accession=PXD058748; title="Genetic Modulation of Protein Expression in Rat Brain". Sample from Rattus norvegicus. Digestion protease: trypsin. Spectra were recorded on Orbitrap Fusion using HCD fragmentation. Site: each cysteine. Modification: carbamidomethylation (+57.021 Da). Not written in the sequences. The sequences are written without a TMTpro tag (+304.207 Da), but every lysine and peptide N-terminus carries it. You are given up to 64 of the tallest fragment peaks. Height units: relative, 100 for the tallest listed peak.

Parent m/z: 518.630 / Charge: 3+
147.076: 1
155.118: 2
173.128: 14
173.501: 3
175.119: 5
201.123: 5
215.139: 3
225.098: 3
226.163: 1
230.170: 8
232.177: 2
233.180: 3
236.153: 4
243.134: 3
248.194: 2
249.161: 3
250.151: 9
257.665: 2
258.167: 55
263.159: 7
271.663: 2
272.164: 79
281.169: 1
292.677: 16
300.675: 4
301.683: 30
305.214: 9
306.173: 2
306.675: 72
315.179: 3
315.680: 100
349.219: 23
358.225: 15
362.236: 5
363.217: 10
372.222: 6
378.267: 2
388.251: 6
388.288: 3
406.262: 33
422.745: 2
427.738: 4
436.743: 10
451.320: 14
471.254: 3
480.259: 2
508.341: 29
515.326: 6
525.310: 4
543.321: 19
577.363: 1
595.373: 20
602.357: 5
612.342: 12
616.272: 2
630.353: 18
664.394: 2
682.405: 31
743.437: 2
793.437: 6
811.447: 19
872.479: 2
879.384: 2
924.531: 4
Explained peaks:
173.128,int(SI-CO)
201.123,int(SI)
215.139,int(IE-CO)
225.098,int(HS)
226.163,y1++
243.134,int(IE)
263.159,b2-H2O++
272.164,b2++
305.214,intact tag
306.675,b3-H2O++
315.680,b3++
363.217,b4-H2O++
372.222,b4++
378.267,a1
406.262,b1
427.738,b5-H2O++
436.743,b5++
451.320,y1
471.254,b6-H2O++
480.259,b6++
508.341,y2
515.326,a2
525.310,b2-H2O
543.321,b2
577.363,y3-H2O
595.373,y3
602.357,a3
612.342,b3-H2O
630.353,b3
664.394,y4-H2O
682.405,y4
743.437,b4
793.437,y5-H2O
811.447,y5
872.479,b5
924.531,y6
Proposed peptides: {"THSIESSGK": "99%"}
Formula: C54[13C]14H114N14[15N]4O22; Cleavages seen: 8 of 8; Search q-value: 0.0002; Species: Rattus norvegicus; Residues the ladder does not order: none